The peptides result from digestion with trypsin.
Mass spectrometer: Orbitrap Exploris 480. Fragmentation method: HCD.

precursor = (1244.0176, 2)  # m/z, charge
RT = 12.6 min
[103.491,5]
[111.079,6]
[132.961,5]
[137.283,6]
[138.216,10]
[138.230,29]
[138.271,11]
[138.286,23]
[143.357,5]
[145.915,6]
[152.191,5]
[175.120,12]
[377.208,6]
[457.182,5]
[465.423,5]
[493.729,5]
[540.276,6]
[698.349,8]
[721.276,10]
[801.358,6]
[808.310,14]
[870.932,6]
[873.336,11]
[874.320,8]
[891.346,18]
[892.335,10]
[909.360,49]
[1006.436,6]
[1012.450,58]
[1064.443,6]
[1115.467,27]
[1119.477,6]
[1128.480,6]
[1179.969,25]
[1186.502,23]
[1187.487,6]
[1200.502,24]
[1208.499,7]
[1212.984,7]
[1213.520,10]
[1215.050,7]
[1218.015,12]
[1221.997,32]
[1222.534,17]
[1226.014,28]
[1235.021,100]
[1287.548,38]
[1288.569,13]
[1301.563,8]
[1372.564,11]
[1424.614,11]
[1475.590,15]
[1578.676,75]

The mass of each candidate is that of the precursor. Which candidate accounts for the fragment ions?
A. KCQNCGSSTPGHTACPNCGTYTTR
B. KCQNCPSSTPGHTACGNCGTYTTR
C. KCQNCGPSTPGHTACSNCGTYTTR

Select A (KCQNCGSSTPGHTACPNCGTYTTR).

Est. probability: 99%
Assignments: y1 175.120 | y3 377.208 | b4-17 457.182 | y4 540.276 | y6 698.349 | b7 721.276 | y7 801.358 | b8 808.310 | b9-18 891.346 | b9-17 892.335 | b9 909.360 | y9 1012.450 | y21^2 1064.443 | y10 1115.467 | y22-18^2 1119.477 | y22^2 1128.480 | y23^2 1179.969 | y11 1186.502 | b12 1200.502 | precursor-18^2 1235.021 | y12 1287.548 | b14 1372.564 | y13 1424.614 | b15 1475.590 | y15 1578.676